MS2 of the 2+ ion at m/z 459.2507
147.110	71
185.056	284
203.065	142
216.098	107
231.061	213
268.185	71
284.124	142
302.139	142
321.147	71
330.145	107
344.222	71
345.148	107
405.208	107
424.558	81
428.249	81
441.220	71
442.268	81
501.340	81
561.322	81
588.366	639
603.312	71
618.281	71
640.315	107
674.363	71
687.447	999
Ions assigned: y1 +K at 147.110, y4 +QII at 501.340, y5 +S at 588.366, y6 +V at 687.447, y6++ at 344.222, b2 +DD at 231.061, a2 at 203.065, a3 at 302.139, internal SQ at 216.098, internal VSQI at 428.249, internal SQII at 442.268
Best hit: DDVSQIIK
Probability: 95%
PTMs: none | Elemental formula: C39H68N10O15 | Calculated mass: 916.4866 Da | Mass error: +0.3 ppm | Share of listed intensity explained: 65% | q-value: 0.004

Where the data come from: The biological material was derived from Klebsiella pneumoniae. Sample conditions: extract: phosphopeptide enrichment. The peptides come from proteins digested with trypsin. Spectra from TripleTOF 5600.